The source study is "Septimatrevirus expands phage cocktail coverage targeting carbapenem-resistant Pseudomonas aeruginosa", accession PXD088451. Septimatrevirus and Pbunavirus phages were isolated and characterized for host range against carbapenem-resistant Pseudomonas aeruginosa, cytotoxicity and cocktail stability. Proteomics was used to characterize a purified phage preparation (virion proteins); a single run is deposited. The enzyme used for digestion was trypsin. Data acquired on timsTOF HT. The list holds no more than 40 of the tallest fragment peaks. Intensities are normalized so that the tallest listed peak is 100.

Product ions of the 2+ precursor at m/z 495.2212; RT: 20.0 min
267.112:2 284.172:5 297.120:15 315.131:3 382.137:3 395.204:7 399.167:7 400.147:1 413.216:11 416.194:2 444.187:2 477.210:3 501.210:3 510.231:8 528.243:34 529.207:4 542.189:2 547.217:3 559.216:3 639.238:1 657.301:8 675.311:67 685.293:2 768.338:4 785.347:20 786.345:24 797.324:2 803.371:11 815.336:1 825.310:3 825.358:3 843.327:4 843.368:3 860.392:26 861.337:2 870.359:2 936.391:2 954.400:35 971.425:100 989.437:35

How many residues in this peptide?
The peptide is 8 residues long.

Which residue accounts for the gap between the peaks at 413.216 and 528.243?
With a residue mass of 115.027, aspartate (D) matches the gap of 115.027.

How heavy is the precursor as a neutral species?
988.428 Da, i.e. (m/z − 1.00728) × 2.

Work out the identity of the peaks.
267.112 is internal EH, 284.172 is y2, 297.120 is b3-18, 315.131 is b3, 382.137 is internal DEH, 395.204 is y3-18, 413.216 is y3, 444.187 is b4-18, 510.231 is y4-18, 528.243 is y4, 529.207 is internal FDEH, 559.216 is b5-18, 657.301 is y5-18, 675.311 is y5, 786.345 is y6-17, 803.371 is y6, 815.336 is a7, 843.327 is b7, 843.368 is y7-17, 860.392 is y7, 989.437 is parent

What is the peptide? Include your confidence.
EGQFDEHK 0.99